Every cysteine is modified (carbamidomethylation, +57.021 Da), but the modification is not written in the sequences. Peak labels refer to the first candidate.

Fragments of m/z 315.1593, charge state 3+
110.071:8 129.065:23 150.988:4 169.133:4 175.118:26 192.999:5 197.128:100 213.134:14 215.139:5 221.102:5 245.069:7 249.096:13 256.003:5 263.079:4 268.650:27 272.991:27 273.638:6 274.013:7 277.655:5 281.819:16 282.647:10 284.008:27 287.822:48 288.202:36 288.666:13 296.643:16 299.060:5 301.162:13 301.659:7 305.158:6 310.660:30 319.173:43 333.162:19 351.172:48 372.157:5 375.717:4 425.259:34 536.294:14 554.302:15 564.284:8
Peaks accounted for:
- y1 +R, 175.118
- y2 +I, 288.202
- y3 +H, 425.259
- y3 2+, 213.134
- y4 +E, 554.302
- y4 2+, 277.655
- y5 2+ +M(+15.99), 351.172
- y4-H2O, 536.294
- y4-H2O 2+, 268.650
- y5-CH4SO 2+, 319.173
- b3-H2O, 372.157
- a2, 215.139
- H immonium, 110.071
Proposed peptides:
- EIM(+15.99)EHIR, 0.99
Chemical formula: C39H66N12O13S
Error: -3.4 ppm
Explained intensity: 39%
Bond coverage: 5 of 6
Source protein: Small ribosomal subunit protein mS25 (MRPS25, P82663)
Residues: 97-103

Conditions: The specimen is from Homo sapiens. Cleaved with trypsin. Ions fragmented via HCD.